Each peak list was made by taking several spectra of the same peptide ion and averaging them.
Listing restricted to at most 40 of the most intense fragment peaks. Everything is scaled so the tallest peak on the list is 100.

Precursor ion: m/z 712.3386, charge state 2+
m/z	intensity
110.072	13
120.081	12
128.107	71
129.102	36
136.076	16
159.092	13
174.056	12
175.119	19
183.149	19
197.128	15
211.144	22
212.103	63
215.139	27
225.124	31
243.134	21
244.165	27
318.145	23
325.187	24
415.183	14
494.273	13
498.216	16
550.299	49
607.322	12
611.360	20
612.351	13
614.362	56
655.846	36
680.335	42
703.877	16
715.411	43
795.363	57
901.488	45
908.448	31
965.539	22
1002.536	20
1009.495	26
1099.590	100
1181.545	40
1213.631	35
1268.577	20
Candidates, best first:
1. [Acetyl]-LSGDTLDGETAFR: 99%
Calculated mass: 1422.6627 Da
Matched intensity: 37%
Bond coverage: 8 of 12
From protein: Alanine--tRNA ligase (alaS, P00957)
Residues: 385-397
Protein's organism: Escherichia coli
Order taken from the database: G3-D4, G8-E9, T10-F12
Ions assigned:
128.107  a1
795.363  y7
680.335  y6
1181.545  y11
908.448  y8
225.124  b2-H2O
215.139  a2
1009.495  y9
243.134  b2
1268.577  y12
175.119  y1
498.216  b5-H2O
415.183  b4
494.273  y4
120.081  imm. F

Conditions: Sample: Escherichia coli. The experiment used HCD for fragmentation.